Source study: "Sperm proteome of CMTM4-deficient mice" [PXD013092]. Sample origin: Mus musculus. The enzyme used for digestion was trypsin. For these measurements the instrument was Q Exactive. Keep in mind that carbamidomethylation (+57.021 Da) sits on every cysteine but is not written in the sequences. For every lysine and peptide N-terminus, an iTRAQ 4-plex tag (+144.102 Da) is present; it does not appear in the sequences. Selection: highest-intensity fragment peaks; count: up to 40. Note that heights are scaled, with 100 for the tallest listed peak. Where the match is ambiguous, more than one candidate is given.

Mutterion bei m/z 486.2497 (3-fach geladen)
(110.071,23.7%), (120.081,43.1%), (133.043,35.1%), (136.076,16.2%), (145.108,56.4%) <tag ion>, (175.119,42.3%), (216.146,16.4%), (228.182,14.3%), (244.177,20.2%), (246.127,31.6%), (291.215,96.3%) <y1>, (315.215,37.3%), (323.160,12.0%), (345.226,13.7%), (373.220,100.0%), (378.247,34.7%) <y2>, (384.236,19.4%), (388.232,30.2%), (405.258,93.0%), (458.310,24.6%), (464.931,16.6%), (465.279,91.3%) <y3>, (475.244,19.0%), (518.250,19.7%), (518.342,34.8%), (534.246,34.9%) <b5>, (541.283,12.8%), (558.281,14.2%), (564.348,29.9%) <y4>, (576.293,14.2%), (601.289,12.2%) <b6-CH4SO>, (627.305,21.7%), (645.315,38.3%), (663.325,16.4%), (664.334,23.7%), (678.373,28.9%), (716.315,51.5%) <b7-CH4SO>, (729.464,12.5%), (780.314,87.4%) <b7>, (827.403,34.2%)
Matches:
- GM(+15.99)GGAMDLVSSK, 0.60
- GMGGAM(+15.99)DLVSSK, 0.40
The fragments leave the site open.
Observed mass: 1455.727 Da